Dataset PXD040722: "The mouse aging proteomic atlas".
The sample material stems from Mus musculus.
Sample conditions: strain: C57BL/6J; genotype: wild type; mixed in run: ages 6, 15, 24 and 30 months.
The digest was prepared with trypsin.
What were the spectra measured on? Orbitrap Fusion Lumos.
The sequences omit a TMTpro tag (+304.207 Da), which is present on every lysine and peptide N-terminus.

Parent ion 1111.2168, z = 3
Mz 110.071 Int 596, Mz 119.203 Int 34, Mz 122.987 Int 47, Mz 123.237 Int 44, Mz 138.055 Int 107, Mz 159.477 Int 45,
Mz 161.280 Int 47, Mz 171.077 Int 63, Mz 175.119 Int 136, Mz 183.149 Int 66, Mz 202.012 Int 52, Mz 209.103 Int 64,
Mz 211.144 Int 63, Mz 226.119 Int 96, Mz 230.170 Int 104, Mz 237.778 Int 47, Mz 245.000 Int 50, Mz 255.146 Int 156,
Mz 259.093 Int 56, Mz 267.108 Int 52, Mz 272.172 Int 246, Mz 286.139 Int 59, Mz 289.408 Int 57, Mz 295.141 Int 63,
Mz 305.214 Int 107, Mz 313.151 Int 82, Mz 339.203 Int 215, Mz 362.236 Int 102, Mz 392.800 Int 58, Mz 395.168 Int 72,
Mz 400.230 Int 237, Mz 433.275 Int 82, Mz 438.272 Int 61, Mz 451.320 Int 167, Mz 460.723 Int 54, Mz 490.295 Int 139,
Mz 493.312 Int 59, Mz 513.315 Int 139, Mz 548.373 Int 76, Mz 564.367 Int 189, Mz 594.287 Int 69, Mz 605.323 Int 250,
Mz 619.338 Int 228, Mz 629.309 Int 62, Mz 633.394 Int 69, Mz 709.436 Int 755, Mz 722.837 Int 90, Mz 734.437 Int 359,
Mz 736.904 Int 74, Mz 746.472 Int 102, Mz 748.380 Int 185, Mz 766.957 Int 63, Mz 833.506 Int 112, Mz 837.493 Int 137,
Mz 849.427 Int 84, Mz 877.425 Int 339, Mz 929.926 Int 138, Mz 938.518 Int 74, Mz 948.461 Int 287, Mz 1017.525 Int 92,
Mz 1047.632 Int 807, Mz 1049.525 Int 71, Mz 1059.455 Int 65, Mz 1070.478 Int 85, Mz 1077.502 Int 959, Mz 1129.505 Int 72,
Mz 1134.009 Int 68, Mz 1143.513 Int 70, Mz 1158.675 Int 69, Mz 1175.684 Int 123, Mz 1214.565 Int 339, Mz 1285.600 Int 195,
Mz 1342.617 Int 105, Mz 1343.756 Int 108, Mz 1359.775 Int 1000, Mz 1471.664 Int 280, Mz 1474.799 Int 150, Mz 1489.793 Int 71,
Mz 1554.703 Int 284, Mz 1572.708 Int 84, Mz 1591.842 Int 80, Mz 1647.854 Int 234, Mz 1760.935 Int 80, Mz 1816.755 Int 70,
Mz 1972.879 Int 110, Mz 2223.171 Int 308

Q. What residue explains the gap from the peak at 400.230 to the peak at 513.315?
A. Gap of 113.085 observed, consistent with residue mass 113.084 for leucine or isoleucine (L/I).

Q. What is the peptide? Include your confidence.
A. GQEEEAEHAGETLGDDPSQPLQPVLGAPR [confident]

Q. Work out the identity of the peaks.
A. 175.119 [y1], 272.172 [y2], 400.230 [y4], 513.315 [y5], 709.436 [y7], 837.493 [y8], 1047.632 [y10], 1175.684 [y11], 1359.775 [y13], 1474.799 [y14], 362.236 [b1], 490.295 [b2], 619.338 [b3], 748.380 [b4], 877.425 [b5], 948.461 [b6], 1077.502 [b7], 1214.565 [b8], 1285.600 [b9], 1342.617 [b10], 1471.664 [b11], 1572.708 [b12], 1972.879 [b16], 255.146 [y2-NH3], 1554.703 [b12-H2O], 1070.478 [b18-NH3^2+], 1134.009 [b19-H2O^2+], 849.427 [a5], 183.149 [int PL-CO], 209.103 [int HA], 211.144 [int PL], 226.119 [int QP], 259.093 [int EE], 267.108 [int EH], 286.139 [int LGD], 295.141 [int PSQ-H2O], 313.151 [int PSQ], 339.203 [int QPL], 395.168 [int EHAG], 438.272 [int LQPV], 110.071 [imm. H], 305.214 [tag ion]

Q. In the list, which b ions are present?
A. b1, b2, b3, b4, b5, b6, b7, b8, b9, b10, b11, b12 and b16.

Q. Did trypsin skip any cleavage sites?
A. Zero.

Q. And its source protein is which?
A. Solute carrier family 38 member 10 (Slc38a10, Q5I012), residues 758 to 786.

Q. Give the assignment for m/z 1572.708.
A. m/z: 1572.708 | Ion: b12 | Description: the first 12 residues (GQEEEAEHAGET), charge 1+